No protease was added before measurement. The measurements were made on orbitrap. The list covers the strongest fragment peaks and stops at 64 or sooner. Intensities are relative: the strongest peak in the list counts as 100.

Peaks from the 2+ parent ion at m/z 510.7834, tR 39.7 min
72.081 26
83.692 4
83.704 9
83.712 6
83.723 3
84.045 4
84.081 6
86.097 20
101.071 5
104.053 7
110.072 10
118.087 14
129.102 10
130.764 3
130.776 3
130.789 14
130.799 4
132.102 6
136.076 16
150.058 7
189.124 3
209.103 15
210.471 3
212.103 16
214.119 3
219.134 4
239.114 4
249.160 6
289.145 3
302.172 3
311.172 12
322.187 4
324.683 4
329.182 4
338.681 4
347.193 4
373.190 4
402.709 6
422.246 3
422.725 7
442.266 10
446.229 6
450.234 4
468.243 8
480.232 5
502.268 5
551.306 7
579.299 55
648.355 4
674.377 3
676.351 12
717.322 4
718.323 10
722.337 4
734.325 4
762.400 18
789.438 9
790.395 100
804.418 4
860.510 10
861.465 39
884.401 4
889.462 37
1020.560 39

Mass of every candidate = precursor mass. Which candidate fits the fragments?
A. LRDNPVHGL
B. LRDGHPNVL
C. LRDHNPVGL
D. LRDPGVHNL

Select B (LRDGHPNVL). Matching the b and y ions to the spectrum gives 3 for A, 7 for B, 3 for C and 2 for D.

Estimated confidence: high
Identified fragments: 790.40: b7 | 579.30: b5 | 1020.56: p | 861.47: a8 | 889.46: b8 | 72.08: Imm-V | 86.10: Imm-L/I | 762.40: a7 | 212.10: int PN | 676.35: b6 | 311.17: int PNV | 442.27: y4 | 110.07: Imm-H | 551.31: a5 | 132.10: y1 | 502.27: p-NH3^2+ | 338.68: b6^2+ | 648.36: a6 | 214.12: int NV